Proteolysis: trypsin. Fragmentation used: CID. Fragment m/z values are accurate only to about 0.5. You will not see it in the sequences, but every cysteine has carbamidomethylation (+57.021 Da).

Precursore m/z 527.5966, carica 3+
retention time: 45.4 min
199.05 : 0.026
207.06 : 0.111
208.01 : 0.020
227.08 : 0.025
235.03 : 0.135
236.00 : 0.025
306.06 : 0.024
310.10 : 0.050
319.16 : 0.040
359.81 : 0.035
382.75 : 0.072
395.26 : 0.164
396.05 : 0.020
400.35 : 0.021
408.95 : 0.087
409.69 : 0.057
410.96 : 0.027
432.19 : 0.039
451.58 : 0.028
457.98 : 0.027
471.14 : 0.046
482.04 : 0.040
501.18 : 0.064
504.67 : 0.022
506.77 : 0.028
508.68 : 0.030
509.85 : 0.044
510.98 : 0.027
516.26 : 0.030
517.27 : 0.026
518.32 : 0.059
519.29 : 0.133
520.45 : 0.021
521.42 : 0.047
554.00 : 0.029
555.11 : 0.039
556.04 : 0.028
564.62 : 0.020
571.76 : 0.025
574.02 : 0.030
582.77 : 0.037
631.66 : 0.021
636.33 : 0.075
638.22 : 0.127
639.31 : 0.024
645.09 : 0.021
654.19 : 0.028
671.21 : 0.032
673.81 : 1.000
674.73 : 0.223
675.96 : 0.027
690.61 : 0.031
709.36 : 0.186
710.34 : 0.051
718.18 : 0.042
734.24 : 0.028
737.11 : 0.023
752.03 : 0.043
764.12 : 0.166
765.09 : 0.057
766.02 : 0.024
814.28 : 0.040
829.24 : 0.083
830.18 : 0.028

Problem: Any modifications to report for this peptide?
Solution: No, none to report.

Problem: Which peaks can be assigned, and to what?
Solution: 310.10 = y2 +YK, 764.12 = y6, 638.22 = y10++, 673.81 = y11++ +A, 235.03 = b2 +YA, 306.06 = b3 +A, 408.95 = b7++, 207.06 = a2, 765.09 = y6 M+1

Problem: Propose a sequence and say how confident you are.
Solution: YAAFQHVPLDEYK [99%]

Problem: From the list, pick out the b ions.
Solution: b2, b3 and b7.